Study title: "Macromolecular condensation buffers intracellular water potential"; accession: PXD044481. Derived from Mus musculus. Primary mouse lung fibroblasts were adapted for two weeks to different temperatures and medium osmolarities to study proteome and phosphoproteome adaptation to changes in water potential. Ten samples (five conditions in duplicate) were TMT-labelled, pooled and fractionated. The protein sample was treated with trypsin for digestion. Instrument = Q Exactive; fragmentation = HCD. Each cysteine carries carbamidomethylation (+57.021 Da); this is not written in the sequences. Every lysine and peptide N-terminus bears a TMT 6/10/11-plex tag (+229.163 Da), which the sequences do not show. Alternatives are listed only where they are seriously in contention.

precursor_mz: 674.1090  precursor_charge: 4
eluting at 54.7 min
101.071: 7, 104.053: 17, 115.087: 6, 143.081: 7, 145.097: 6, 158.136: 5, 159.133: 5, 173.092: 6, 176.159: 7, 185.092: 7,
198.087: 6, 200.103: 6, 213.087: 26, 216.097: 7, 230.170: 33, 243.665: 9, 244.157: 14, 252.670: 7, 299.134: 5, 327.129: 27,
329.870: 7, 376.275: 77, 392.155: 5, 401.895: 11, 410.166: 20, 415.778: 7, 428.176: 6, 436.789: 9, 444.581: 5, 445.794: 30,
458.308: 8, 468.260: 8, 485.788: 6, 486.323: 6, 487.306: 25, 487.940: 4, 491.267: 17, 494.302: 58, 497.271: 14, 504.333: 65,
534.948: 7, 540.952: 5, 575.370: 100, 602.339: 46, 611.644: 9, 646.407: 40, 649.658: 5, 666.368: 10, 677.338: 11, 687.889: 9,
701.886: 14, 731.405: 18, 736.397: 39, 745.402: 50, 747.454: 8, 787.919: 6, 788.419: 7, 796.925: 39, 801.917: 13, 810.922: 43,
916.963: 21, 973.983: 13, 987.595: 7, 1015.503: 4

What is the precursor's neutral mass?
Neutral mass = 4 × (m/z − 1.00728) = 2692.407 Da.

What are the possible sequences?
  KERN[Deamidated]TDQASMPDNTAAQK (99%)

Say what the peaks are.
376.275 y1; 504.333 y2; 252.670 y2++; 575.370 y3; 646.407 y4; 747.454 y5; 436.789 b3++; 987.595 b4; 494.302 b4++; 329.870 b4+++; 602.339 b6++; 401.895 b6+++; 666.368 b7++; 444.581 b7+++; 701.886 b8++; 468.260 b8+++; 745.402 b9++; 497.271 b9+++; 810.922 b10++; 540.952 b10+++; 916.963 b12++; 611.644 b12+++; 973.983 b13++; 649.658 b13+++; 486.323 y2-H2O; 487.306 y2-NH3; 244.157 y2-NH3++; 485.788 b4-NH3++; 736.397 b9-H2O++; 801.917 b10-H2O++; 1015.503 b14-H2O++; 115.087 internal-AA-CO; 143.081 internal-AA; 145.097 internal-TA-CO; 173.092 internal-TA; 185.092 internal-PD-CO; 198.087 internal-NT-H2O; 200.103 internal-QA; 213.087 internal-PD; 216.097 internal-NT; 327.129 internal-PDN; 428.176 internal-PDNT; 101.071 immonium Q; 104.053 immonium M; 230.170 intact tag

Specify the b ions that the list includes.
b3, b4, b6, b7, b8, b9, b10, b12 and b13.

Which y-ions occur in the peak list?
y1, y2, y3, y4 and y5.